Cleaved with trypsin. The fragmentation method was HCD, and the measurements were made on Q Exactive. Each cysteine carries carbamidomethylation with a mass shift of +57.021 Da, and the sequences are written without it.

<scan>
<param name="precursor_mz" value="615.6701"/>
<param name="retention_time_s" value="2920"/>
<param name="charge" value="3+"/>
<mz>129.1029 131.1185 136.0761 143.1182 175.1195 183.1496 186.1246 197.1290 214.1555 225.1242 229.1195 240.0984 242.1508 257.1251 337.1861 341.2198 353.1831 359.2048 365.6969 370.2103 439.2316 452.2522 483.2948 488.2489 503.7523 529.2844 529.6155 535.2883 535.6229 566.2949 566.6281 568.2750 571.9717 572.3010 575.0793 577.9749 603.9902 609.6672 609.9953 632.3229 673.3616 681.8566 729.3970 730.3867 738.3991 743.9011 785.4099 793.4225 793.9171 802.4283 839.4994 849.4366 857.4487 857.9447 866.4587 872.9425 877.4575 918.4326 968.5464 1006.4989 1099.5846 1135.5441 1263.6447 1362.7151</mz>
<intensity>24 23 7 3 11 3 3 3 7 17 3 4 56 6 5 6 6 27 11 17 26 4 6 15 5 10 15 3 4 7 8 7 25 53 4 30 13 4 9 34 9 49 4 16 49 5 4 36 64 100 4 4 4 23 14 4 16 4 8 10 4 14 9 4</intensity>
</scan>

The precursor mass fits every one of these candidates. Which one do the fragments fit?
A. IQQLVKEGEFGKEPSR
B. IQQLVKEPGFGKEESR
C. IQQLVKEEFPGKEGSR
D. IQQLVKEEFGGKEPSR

(D)

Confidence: 99%
Annotation: 175.1195 y(1), 186.1246 internal GK, 214.1555 a(2), 225.1242 b(2)-NH3, 242.1508 b(2), 257.1251 internal QQ, 337.1861 y(6)^2, 341.2198 internal QLV, 353.1831 b(3)-NH3, 359.2048 y(3), 365.6969 y(7)^2, 370.2103 b(3), 439.2316 y(8)^2, 483.2948 b(4), 488.2489 y(4), 503.7523 y(9)^2, 535.2883 y(14)^3, 535.6229 y(14)^3 isotope, 568.2750 y(10)^2, 577.9749 y(15)^3, 609.6672 precursor-H2O^3, 609.9953 precursor-NH3^3, 632.3229 y(11)^2, 673.3616 y(6), 681.8566 y(12)^2, 729.3970 y(13)-H2O^2, 730.3867 y(7), 738.3991 y(13)^2, 743.9011 b(13)^2, 793.4225 y(14)-H2O^2, 793.9171 y(14)-NH3^2, 802.4283 y(14)^2, 839.4994 b(7), 857.4487 y(15)-H2O^2, 857.9447 y(15)-NH3^2, 866.4587 y(15)^2, 877.4575 y(8), 968.5464 b(8), 1006.4989 y(9), 1135.5441 y(10), 1263.6447 y(11), 1362.7151 y(12)